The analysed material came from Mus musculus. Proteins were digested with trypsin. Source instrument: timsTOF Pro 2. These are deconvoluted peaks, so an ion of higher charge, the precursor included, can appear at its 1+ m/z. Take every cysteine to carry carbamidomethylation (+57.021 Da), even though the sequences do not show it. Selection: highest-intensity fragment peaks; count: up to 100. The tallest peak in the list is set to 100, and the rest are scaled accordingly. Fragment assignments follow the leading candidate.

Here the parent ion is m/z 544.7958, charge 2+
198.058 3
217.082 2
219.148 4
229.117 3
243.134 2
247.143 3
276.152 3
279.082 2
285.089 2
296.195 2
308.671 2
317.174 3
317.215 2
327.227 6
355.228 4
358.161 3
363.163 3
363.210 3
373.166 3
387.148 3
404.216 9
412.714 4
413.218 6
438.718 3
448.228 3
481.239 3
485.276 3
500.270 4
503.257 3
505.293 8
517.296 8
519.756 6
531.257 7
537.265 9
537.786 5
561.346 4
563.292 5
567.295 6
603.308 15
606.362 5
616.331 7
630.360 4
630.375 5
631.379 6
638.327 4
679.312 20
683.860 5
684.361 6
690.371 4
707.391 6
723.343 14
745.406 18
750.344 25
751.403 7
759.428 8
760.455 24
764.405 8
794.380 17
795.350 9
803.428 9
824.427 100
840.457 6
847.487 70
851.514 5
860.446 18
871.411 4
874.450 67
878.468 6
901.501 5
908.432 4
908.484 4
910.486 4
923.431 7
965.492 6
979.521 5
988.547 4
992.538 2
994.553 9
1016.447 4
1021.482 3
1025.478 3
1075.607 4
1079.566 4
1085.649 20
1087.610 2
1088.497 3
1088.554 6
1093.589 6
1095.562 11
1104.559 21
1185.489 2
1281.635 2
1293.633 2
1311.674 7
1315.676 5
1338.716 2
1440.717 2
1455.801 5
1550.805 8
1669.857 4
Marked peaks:
| m/z | ion |
|---|---|
| 874.450 | y7 |
| 404.216 | y3 |
| 517.296 | y4 |
| 759.428 | y6 |
| 630.375 | y5 |
| 500.270 | y4-NH3 |
| 276.152 | y2 |
| 485.276 | y8-H2O^2+ |
Proposed peptide: TLDEILQEK (0.90)
Share of listed intensity explained: 13%; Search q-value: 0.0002; Residues the ladder does not order: T1-L2, E8-K9